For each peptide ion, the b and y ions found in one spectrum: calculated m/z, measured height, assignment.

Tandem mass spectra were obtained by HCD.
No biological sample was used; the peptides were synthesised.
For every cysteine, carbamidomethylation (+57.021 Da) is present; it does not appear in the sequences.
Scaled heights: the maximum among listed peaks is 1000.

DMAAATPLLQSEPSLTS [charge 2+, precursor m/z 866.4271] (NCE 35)
<peak mz="104.052" i="50"/> "Imm-M"
<peak mz="106.050" i="132"/> "y1"
<peak mz="207.098" i="547"/> "y2"
<peak mz="247.075" i="513"/> "b2"
<peak mz="318.112" i="926"/> "b3"
<peak mz="320.182" i="53"/> "y3"
<peak mz="389.149" i="584"/> "b4"
<peak mz="407.214" i="34"/> "y4"
<peak mz="460.186" i="381"/> "b5"
<peak mz="504.266" i="1000"/> "y5"
<peak mz="561.234" i="331"/> "b6"
<peak mz="633.309" i="77"/> "y6"
<peak mz="884.455" i="69"/> "b9"
<peak mz="1012.513" i="78"/> "b10"
<peak mz="1099.545" i="39"/> "b11"
<peak mz="1171.620" i="125"/> "y11"

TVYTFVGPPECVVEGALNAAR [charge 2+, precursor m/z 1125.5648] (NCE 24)
<peak mz="175.119" i="45"/> "y1"
<peak mz="201.123" i="51"/> "b2"
<peak mz="246.156" i="43"/> "y2"
<peak mz="317.193" i="35"/> "y3"
<peak mz="364.187" i="67"/> "b3"
<peak mz="431.236" i="119"/> "y4"
<peak mz="465.234" i="107"/> "b4"
<peak mz="544.320" i="78"/> "y5"
<peak mz="612.303" i="142"/> "b5"
<peak mz="615.357" i="17"/> "y6"
<peak mz="644.819" i="3"/> "y12²⁺"
<peak mz="672.379" i="116"/> "y7"
<peak mz="711.371" i="203"/> "b6"
<peak mz="741.872" i="766"/> "y14²⁺"
<peak mz="768.393" i="136"/> "b7"
<peak mz="770.383" i="209"/> "y15²⁺"
<peak mz="801.421" i="95"/> "y8"
<peak mz="819.917" i="97"/> "y16²⁺"
<peak mz="865.445" i="13"/> "b8"
<peak mz="893.451" i="78"/> "y17²⁺"
<peak mz="900.490" i="67"/> "y9"
<peak mz="943.975" i="58"/> "y18²⁺"
<peak mz="999.558" i="26"/> "y10"
<peak mz="1025.507" i="92"/> "y19²⁺"
<peak mz="1091.541" i="9"/> "b10"
<peak mz="1159.589" i="44"/> "y11"
<peak mz="1251.571" i="9"/> "b11"
<peak mz="1288.631" i="11"/> "y12"
<peak mz="1350.640" i="12"/> "b12"
<peak mz="1385.684" i="69"/> "y13"
<peak mz="1449.708" i="14"/> "b13"
<peak mz="1482.737" i="705"/> "y14"
<peak mz="1539.758" i="1000"/> "y15"
<peak mz="1578.751" i="7"/> "b14"
<peak mz="1638.827" i="199"/> "y16"
<peak mz="1706.809" i="7"/> "b16"
<peak mz="1785.895" i="42"/> "y17"
<peak mz="1819.894" i="4"/> "b17"
<peak mz="1886.943" i="11"/> "y18"

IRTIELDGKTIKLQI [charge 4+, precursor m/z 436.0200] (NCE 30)
<peak mz="132.102" i="1000"/> "y1"
<peak mz="186.124" i="303"/> "b3²⁺"
<peak mz="260.160" i="151"/> "y2"
<peak mz="270.192" i="162"/> "b2"
<peak mz="307.187" i="135"/> "b5²⁺"
<peak mz="371.240" i="596"/> "b3"
<peak mz="450.797" i="210"/> "y8²⁺"
<peak mz="484.324" i="875"/> "b4"
<peak mz="501.340" i="258"/> "y4"
<peak mz="508.311" i="488"/> "y9²⁺"
<peak mz="543.330" i="103"/> "y14³⁺"
<peak mz="564.853" i="375"/> "y10²⁺"
<peak mz="613.367" i="928"/> "b5"
<peak mz="620.867" i="224"/> "b11²⁺"
<peak mz="629.374" i="615"/> "y11²⁺"
<peak mz="715.471" i="371"/> "y6"

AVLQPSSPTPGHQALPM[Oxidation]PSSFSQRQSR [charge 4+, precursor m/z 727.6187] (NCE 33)
<peak mz="171.113" i="1000"/> "b2"
<peak mz="175.119" i="434"/> "y1"
<peak mz="284.197" i="402"/> "b3"
<peak mz="412.255" i="57"/> "b4"
<peak mz="475.230" i="85"/> "y12³⁺"
<peak mz="498.254" i="28"/> "y8²⁺"
<peak mz="590.297" i="283"/> "y10²⁺"
<peak mz="624.976" i="152"/> "y16³⁺"
<peak mz="663.815" i="35"/> "y11²⁺"
<peak mz="676.334" i="565"/> "y18³⁺"
<peak mz="686.354" i="37"/> "b14²⁺"
<peak mz="710.017" i="57"/> "y19³⁺"
<peak mz="712.341" i="457"/> "y12²⁺"
<peak mz="742.367" i="115"/> "y20³⁺"
<peak mz="768.883" i="89"/> "y13²⁺"
<peak mz="771.378" i="183"/> "y21³⁺"
<peak mz="800.389" i="119"/> "y22³⁺"
<peak mz="804.402" i="307"/> "y14²⁺"
<peak mz="832.740" i="415"/> "y23³⁺"
<peak mz="868.431" i="225"/> "y15²⁺"
<peak mz="936.960" i="67"/> "y16²⁺"
<peak mz="965.471" i="106"/> "y17²⁺"
<peak mz="1013.997" i="373"/> "y18²⁺"
<peak mz="1082.534" i="46"/> "y9"
<peak mz="1113.048" i="118"/> "y20²⁺"
<peak mz="1156.564" i="52"/> "y21²⁺"
<peak mz="1200.080" i="47"/> "y22²⁺"

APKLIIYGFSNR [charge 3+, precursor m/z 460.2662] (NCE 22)
<peak mz="169.097" i="12"/> "b2"
<peak mz="175.119" i="8"/> "y1"
<peak mz="188.601" i="3"/> "y3²⁺"
<peak mz="262.135" i="76"/> "y4²⁺"
<peak mz="262.184" i="15"/> "b5²⁺"
<peak mz="289.162" i="29"/> "y2"
<peak mz="290.646" i="41"/> "y5²⁺"
<peak mz="297.192" i="12"/> "b3"
<peak mz="318.726" i="53"/> "b6²⁺"
<peak mz="372.177" i="354"/> "y6²⁺"
<peak mz="376.194" i="313"/> "y3"
<peak mz="400.257" i="39"/> "b7²⁺"
<peak mz="410.276" i="41"/> "b4"
<peak mz="428.768" i="20"/> "b8²⁺"
<peak mz="502.302" i="11"/> "b9²⁺"
<peak mz="523.262" i="293"/> "y4"
<peak mz="523.360" i="447"/> "b5"
<peak mz="545.818" i="3"/> "b10²⁺"
<peak mz="580.284" i="1000"/> "y5"
<peak mz="605.851" i="34"/> "y10²⁺"
<peak mz="636.444" i="657"/> "b6"
<peak mz="654.377" i="43"/> "y11²⁺"
<peak mz="743.347" i="441"/> "y6"
<peak mz="799.508" i="75"/> "b7"
<peak mz="856.529" i="68"/> "b8"
<peak mz="969.515" i="2"/> "y8"